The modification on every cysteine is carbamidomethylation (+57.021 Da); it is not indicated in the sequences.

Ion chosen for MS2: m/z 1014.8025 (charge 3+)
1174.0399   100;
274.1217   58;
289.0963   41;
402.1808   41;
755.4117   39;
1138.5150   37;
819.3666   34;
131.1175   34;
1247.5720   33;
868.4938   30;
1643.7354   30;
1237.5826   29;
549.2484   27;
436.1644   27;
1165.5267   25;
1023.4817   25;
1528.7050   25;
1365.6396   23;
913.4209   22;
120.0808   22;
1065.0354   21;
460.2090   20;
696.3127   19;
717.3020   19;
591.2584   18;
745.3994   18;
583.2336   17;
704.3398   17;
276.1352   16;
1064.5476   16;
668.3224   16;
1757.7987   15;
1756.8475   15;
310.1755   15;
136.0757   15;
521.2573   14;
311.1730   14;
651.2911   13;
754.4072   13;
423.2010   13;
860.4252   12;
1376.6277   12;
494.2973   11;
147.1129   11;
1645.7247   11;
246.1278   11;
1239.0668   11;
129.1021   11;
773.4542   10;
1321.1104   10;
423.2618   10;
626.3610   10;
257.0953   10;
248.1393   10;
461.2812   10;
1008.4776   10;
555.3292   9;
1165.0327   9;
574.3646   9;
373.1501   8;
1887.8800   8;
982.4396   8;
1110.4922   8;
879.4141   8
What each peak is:
147.1129	y1 +K
310.1755	y2 +Y
423.2618	y3 +L
494.2973	y4 +A
745.3994	y6 +NH
860.4252	y7 +D
1023.4817	y8 +Y
1138.5150	y9 +D
1237.5826	y10 +V
1365.6396	y11 +Q
1528.7050	y12 +Y
1643.7354	y13 +D
1174.0399	y19(2+)
1247.5720	y20(2+) +F
1321.1104	y21(2+) +F
274.1217	b2 +IC
402.1808	b3 +Q
549.2484	b4 +F
696.3127	b5 +F
129.1021	y1-H2O
1165.0327	y19-H2O(2+)
1165.5267	y19-NH3(2+)
1239.0668	y20-NH3(2+)
1376.6277	y22-NH3(2+)
246.1278	a2
521.2573	a4
668.3224	a5
248.1393	int QF-CO
276.1352	int QF
289.0963	int CQ
423.2010	int QFF
436.1644	int CQF
583.2336	int CQFF
591.2584	int PSFQM
704.3398	int PSFQML
120.0808	imm. F
136.0757	imm. Y
Peptide: ICQFFPSFQMLDYQVDYDNHALYK 0.99
PTMs: only the fixed ones; Chemical formula: C141H196N32O40S2; Calculated mass: 3041.3728 Da; Share of listed intensity explained: 66%; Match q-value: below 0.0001; Order not shown by the fragments: I1-C2, P6-L11, N19-H20

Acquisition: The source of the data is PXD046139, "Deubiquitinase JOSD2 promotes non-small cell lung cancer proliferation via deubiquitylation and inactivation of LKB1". This sample is of Homo sapiens origin. Sample details: material: cell lysate affinity pull-down. Digested with trypsin. Fragmentation was carried out by HCD, with Q Exactive Plus as the instrument.